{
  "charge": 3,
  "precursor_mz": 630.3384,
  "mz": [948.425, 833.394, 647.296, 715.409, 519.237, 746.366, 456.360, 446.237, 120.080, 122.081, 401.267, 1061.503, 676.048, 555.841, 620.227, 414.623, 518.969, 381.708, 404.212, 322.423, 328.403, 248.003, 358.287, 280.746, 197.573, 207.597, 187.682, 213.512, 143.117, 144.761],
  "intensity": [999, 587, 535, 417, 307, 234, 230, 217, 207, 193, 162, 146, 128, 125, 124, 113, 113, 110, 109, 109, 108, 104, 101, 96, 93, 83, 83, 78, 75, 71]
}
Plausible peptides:
1. FVQALVGILDSVQDQEK	99%
Modifications: none | Formula: C84H137N21O28 | Monoisotopic mass: 1887.9942 Da | Mass error: -0.4 ppm | Intensity explained: 62% | Bond coverage: 9 of 16 | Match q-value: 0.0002 | Precursor neutral mass: 1887.993 Da
Peak assignments:
- y3, 404.212
- y4, 519.237
- y5, 647.296
- y6, 746.366
- y7, 833.394
- y8, 948.425
- y9, 1061.503
- b4, 446.237
- b7, 715.409
- Imm-F, 120.080

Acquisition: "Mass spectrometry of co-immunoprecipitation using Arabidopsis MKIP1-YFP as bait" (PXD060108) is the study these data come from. Organism: Arabidopsis thaliana. Enzyme used for proteolysis: trypsin. MS used: Q Exactive. Peaks come from MaxQuant's processed lists, in which most multiply charged fragments are given as 1+.